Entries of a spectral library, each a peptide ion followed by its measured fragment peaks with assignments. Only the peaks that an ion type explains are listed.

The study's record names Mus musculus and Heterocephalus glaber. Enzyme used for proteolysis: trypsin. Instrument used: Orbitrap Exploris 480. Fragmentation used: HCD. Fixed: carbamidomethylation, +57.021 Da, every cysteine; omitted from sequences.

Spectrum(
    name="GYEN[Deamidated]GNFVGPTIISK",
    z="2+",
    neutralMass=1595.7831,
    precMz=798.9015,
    peakList=[
    (1376.698,5.8,"y13"),
    (1247.664,25.9,"y12"),
    (1132.635,8.9,"y11"),
    (1075.620,10.1,"y10"),
    (961.573,21.2,"y9"),
    (814.504,41.7,"y8"),
    (715.436,100.0,"y7"),
    (697.424,3.6,"y7-H2O"),
    (658.417,16.7,"y6"),
    (619.201,7.0,"b6-NH3"),
    (460.316,6.3,"y4"),
    (434.166,7.3,"int. N[Deamidated]GNF"),
    (425.277,2.9,"int. PTII"),
    (369.213,10.0,"int. GPTI"),
    (361.188,9.2,"int. NFV"),
    (350.135,3.9,"b3"),
    (347.230,24.2,"y3"),
    (312.192,3.1,"int. PTI"),
    (287.100,6.9,"int. N[Deamidated]GN"),
    (262.118,9.7,"int. NF"),
    (256.130,4.7,"int. GPT"),
    (238.119,3.0,"int. GPT-H2O"),
    (234.148,20.1,"y2"),
    (234.123,6.2,"int. NF-CO"),
    (221.092,23.1,"b2"),
    (216.135,3.2,"y2-H2O"),
    (193.097,63.3,"a2"),
    (147.113,6.3,"y1"),
    (136.076,17.3,"imm Y"),
    (130.087,3.2,"y1-NH3"),
    (129.102,7.3,"y1-H2O"),
    (120.081,4.5,"imm F")
]
)
Match probability: 99%